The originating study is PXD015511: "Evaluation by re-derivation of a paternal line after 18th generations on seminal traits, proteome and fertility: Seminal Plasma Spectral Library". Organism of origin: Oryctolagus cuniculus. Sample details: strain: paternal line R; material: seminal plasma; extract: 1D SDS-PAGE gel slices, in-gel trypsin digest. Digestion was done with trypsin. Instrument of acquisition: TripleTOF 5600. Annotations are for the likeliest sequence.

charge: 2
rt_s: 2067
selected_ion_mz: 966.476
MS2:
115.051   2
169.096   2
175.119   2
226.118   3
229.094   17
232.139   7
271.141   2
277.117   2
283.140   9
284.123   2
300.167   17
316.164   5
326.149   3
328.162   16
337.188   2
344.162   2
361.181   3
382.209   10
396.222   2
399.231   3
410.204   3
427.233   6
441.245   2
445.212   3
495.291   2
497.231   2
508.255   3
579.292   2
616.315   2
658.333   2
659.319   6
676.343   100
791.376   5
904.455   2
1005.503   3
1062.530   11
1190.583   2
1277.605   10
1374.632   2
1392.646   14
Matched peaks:
- b2, 115.051
- y1, 175.119
- b3, 229.094
- y2, 232.139
- int. GNV, 271.141
- int. FE, 277.117
- int. DPA, 284.123
- a4, 300.167
- int. PAF, 316.164
- b4, 328.162
- y3-NH3, 344.162
- y3, 361.181
- b5-NH3, 410.204
- b5, 427.233
- int. PAFE, 445.212
- y4, 508.255
- y5, 579.292
- y6-H2O, 658.333
- y6-NH3, 659.319
- y6, 676.343
- y7, 791.376
- y8, 904.455
- y9, 1005.503
- y10, 1062.530
- y11, 1190.583
- y12, 1277.605
- y13-H2O, 1374.632
- y13, 1392.646
Best candidate: GGNVVIDSQGTIDPAFEGR
Confidence: 0.99
Cleavages seen: 17 of 18
From protein: Polymeric immunoglobulin receptor (PIGR, P01832)
Location: 278-296
Species: Oryctolagus cuniculus